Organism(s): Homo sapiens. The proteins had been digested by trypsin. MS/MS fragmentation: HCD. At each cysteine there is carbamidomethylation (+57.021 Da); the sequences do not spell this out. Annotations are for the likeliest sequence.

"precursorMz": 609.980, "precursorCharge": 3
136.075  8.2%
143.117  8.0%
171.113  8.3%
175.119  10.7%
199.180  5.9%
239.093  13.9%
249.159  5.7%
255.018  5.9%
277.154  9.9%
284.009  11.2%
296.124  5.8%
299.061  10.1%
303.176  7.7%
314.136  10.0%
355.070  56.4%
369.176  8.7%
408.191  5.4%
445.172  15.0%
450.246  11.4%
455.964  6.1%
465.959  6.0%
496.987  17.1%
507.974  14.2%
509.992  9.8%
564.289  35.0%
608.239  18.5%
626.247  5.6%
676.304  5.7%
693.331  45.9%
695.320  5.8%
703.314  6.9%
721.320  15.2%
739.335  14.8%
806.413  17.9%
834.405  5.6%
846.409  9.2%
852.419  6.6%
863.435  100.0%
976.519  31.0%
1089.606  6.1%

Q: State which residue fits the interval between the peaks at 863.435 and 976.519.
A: Observed difference: 113.084. Matching residue: leucine or isoleucine (L/I). Residue mass: 113.084.

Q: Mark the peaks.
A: y1 = 175.119; y2 = 303.176; y3 = 450.246; y4 = 564.289; y5 = 693.331; y6 = 806.413; y7 = 863.435; y8 = 976.519; y9 = 1089.606; b5 = 626.247; b6 = 739.335; b7 = 852.419; y5-NH3 = 676.304; y7-NH3 = 846.409; b3-H2O = 314.136; b4-H2O = 445.172; b5-H2O = 608.239; b6-H2O = 721.320; b7-H2O = 834.405; internal IG-CO = 143.117; internal IG = 171.113; internal YL-CO = 249.159; internal YL = 277.154; internal MYL = 408.191; imm Y = 136.075

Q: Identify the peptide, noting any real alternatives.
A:
* ETTMYLIIGLENFQR (99%)